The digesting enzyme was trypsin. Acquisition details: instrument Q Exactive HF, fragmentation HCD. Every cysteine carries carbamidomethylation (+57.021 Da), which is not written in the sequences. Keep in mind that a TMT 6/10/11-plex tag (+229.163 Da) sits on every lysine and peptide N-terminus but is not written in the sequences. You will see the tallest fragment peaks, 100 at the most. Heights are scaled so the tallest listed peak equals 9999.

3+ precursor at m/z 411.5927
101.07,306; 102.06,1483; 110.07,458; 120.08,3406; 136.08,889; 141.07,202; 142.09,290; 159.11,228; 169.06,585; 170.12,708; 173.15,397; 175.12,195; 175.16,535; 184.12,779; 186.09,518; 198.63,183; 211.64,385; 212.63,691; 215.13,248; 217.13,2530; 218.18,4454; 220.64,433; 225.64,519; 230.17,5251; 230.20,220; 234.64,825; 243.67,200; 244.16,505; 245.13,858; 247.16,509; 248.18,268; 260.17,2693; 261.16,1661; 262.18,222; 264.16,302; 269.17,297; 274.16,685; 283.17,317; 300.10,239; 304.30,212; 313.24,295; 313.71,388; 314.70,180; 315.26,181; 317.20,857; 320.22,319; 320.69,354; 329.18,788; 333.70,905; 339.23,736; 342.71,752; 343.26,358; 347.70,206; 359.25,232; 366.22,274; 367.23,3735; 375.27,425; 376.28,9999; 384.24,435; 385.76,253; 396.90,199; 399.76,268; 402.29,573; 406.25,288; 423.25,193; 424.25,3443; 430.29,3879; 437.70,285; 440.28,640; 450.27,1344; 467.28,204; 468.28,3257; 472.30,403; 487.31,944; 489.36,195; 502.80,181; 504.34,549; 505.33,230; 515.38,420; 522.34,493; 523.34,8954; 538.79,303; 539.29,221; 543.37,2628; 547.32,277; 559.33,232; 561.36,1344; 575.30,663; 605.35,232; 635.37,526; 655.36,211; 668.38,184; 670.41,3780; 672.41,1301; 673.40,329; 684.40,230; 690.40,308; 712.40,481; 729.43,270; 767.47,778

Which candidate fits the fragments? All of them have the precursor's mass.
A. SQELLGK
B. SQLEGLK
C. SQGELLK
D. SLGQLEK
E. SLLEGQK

SLLEGQK, labeled E.

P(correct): 0.98
What each peak is:
ion	m/z
y1	376.28
tag ion	230.17
b2	430.29
b3	543.37
immonium E	102.06
y3	561.36
b4	672.41
y2-NH3	487.31
b1	317.20
a2	402.29
y2	504.34
y2-NH3(2+)	244.16
a3	515.38
y4	690.40
immonium Q	101.07
y1-NH3	359.25